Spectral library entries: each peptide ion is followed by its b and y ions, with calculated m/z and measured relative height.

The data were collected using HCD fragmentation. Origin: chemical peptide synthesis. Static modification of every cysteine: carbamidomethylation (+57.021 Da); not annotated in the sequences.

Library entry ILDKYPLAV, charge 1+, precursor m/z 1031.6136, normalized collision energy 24
342.20(0.023) [b3+] | 399.26(0.107) [y4+] | 470.30(0.362) [b4+] | 562.32(0.155) [y5+] | 633.36(1.000) [b5+] | 690.42(0.055) [y6+]
730.41(0.034) [b6+] | 805.45(0.056) [y7+] | 843.50(0.172) [b7+] | 914.53(0.481) [b8+]

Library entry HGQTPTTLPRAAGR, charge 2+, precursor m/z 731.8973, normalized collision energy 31
175.12(0.531) [y1+] | 195.09(0.813) [b2+] | 323.15(0.516) [b3+] | 424.19(0.616) [b4+] | 520.30(0.191) [y10++] | 545.29(0.441) [b10++]
570.83(0.217) [y11++] | 634.86(0.465) [y12++] | 663.37(0.834) [y13++] | 1039.60(1.000) [y10+] | 1140.65(0.147) [y11+]

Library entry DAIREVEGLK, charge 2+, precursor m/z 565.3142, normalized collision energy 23
147.11(0.338) [y1+] | 260.20(0.074) [y2+] | 317.22(0.386) [y3+] | 472.28(0.048) [y8++] | 507.80(1.000) [y9++] | 585.30(0.066) [b5+]
684.37(0.086) [b6+] | 813.41(0.384) [b7+] | 870.43(0.275) [b8+] | 983.52(0.435) [b9+]

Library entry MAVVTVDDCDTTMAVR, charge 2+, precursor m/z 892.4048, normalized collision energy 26
175.12(0.150) [y1+] | 203.08(0.449) [b2+] | 274.19(0.027) [y2+] | 302.15(0.959) [b3+] | 345.22(0.144) [y3+] | 401.22(0.259) [b4+]
476.26(0.081) [y4+] | 502.27(0.156) [b5+] | 577.31(0.076) [y5+] | 601.34(0.069) [b6+] | 678.36(0.101) [y6+] | 692.30(0.111) [y12++]
716.36(0.042) [b7+] | 741.83(0.106) [y13++] | 791.37(0.032) [y14++] | 793.39(0.109) [y7+] | 953.42(0.230) [y8+] | 1068.44(0.313) [y9+]
1183.47(1.000) [y10+] | 1282.54(0.554) [y11+] | 1383.59(0.890) [y12+] | 1482.66(0.204) [y13+]

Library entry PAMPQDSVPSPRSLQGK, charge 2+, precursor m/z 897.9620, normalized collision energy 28
147.11(0.026) [y1+] | 169.10(0.282) [b2+] | 204.13(0.022) [y2+] | 300.14(0.124) [b3+] | 332.19(0.032) [y3+] | 525.25(0.033) [b5+]
640.28(0.193) [b6+] | 727.31(0.027) [b7+] | 748.40(1.000) [y14++] | 785.46(0.070) [y7+] | 796.40(0.024) [b15++] | 813.92(0.289) [y15++]
826.38(0.188) [b8+] | 849.44(0.039) [y16++] | 969.55(0.824) [y9+] | 1068.62(0.045) [y10+] | 1155.65(0.187) [y11+] | 1270.68(0.037) [y12+]
1495.79(0.155) [y14+]

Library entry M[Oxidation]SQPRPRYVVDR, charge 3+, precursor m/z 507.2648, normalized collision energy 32
175.12(1.000) [y1+] | 235.07(0.076) [b2+] | 290.15(0.024) [y2+] | 308.65(0.016) [b5++] | 326.18(0.027) [y5++] | 363.13(0.062) [b3+]
389.21(0.106) [y3+] | 435.22(0.122) [b7++] | 452.75(0.292) [y7++] | 488.28(0.082) [y4+] | 516.76(0.017) [b8++] | 579.33(0.090) [y9++]
615.82(0.050) [b10++] | 643.36(0.023) [y10++] | 651.35(0.207) [y5+] | 673.34(0.688) [b11++] | 686.88(0.027) [y11++]

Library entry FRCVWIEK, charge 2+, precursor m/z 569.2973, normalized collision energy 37
147.11(0.354) [y1+] | 276.16(0.225) [y2+] | 282.14(0.009) [b4++] | 304.18(0.074) [b2+] | 375.18(0.172) [b5++] | 389.24(0.071) [y3+]
431.72(0.026) [b6++] | 464.21(0.106) [b3+] | 496.24(0.007) [b7++] | 563.28(0.519) [b4+] | 575.32(0.031) [y4+] | 749.36(1.000) [b5+]
862.44(0.368) [b6+] | 991.48(0.263) [b7+]

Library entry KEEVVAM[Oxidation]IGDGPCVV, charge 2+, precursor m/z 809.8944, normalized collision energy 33
118.09(0.062) [y1+] | 217.15(0.385) [y2+] | 258.14(0.232) [b2+] | 377.19(0.083) [y3+] | 387.19(0.263) [b3+] | 402.20(0.117) [b7++]
458.74(0.022) [b8++] | 474.24(0.407) [y4+] | 486.26(0.608) [b4+] | 487.25(0.123) [b9++] | 531.26(0.156) [y5+] | 544.77(0.041) [b10++]
573.28(0.077) [b11++] | 585.32(1.000) [b5+] | 621.81(0.078) [b12++] | 646.29(0.044) [y6+] | 656.36(0.467) [b6+] | 701.82(0.046) [b13++]
703.31(0.204) [y7+] | 803.40(0.550) [b7+] | 816.39(0.146) [y8+] | 916.48(0.478) [b8+] | 963.43(0.032) [y9+] | 973.50(0.139) [b9+]
1034.46(0.043) [y10+] | 1088.53(0.308) [b10+] | 1145.55(0.475) [b11+] | 1402.63(0.053) [b13+]

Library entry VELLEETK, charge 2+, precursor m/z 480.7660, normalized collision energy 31
147.11(0.081) [y1+] | 229.12(0.745) [b2+] | 248.16(0.176) [y2+] | 310.17(0.020) [y5++] | 342.20(0.089) [b3+] | 366.71(0.028) [y6++]
377.20(0.136) [y3+] | 431.23(0.008) [y7++] | 506.25(0.259) [y4+] | 619.33(0.374) [y5+] | 732.41(1.000) [y6+] | 861.46(0.368) [y7+]

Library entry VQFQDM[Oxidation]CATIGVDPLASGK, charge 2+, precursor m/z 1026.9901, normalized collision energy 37
147.11(0.136) [y1+] | 204.13(0.177) [y2+] | 228.13(0.485) [b2+] | 291.17(0.392) [y3+] | 362.20(0.337) [y4+] | 375.20(0.088) [b3+]
475.29(0.071) [y5+] | 572.34(1.000) [y6+] | 687.37(0.173) [y7+] | 786.44(0.070) [y8+] | 843.46(0.239) [y9+] | 956.54(0.083) [y10+]
1057.59(0.066) [y11+]

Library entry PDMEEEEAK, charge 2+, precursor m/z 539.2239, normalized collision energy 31
147.11(0.134) [y1+] | 213.09(0.597) [b2+] | 218.15(0.275) [y2+] | 344.13(0.106) [b3+] | 347.19(0.089) [y3+] | 433.18(0.005) [y7++]
473.17(0.102) [b4+] | 476.24(0.118) [y4+] | 602.21(0.068) [b5+] | 605.28(0.201) [y5+] | 731.26(0.069) [b6+] | 734.32(0.304) [y6+]
860.30(0.081) [b7+] | 865.36(0.699) [y7+] | 931.33(0.027) [b8+] | 980.39(1.000) [y8+]